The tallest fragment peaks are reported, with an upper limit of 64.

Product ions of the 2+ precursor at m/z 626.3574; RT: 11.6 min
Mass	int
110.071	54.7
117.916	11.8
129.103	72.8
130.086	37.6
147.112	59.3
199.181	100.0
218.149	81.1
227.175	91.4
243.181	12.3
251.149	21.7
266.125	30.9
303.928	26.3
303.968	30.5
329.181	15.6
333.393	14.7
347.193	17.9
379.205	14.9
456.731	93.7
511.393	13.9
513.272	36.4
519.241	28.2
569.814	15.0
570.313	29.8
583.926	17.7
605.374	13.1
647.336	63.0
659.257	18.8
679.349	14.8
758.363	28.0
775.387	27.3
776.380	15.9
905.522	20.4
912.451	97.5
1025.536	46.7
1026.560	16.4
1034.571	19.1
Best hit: ILIHQKGDEAK (prob. 99%)
Modified residues: none
Formula: C55H94N16O17
Precursor error: +1.6 ppm
Intensity explained: 82%
Bonds covered: 9 of 10
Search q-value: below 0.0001
Protein match: Titin (Ttn, A2ASS6)
Taxon: Mus musculus
Ion assignments: 110.071 H immonium | 129.103 y1-H2O | 130.086 y1-NH3 | 147.112 y1 | 199.181 a2 | 218.149 y2 | 227.175 b2 | 251.149 IH internal | 266.125 HQ internal | 329.181 y3-H2O | 347.193 y3 | 456.731 y8++ | 513.272 y9++ | 519.241 y5 | 569.814 y10++ | 605.374 b5 | 647.336 y6 | 758.363 y7-NH3 | 775.387 y7 | 905.522 b8 | 912.451 y8 | 1025.536 y9 | 1034.571 b9

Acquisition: Species sampled: Mus musculus. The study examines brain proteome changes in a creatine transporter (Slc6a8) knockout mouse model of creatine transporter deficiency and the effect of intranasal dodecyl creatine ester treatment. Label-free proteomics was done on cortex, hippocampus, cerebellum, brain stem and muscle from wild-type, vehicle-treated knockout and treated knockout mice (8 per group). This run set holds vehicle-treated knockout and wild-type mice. Peptides were produced with trypsin as the protease. Instrument: Q Exactive HF, HCD.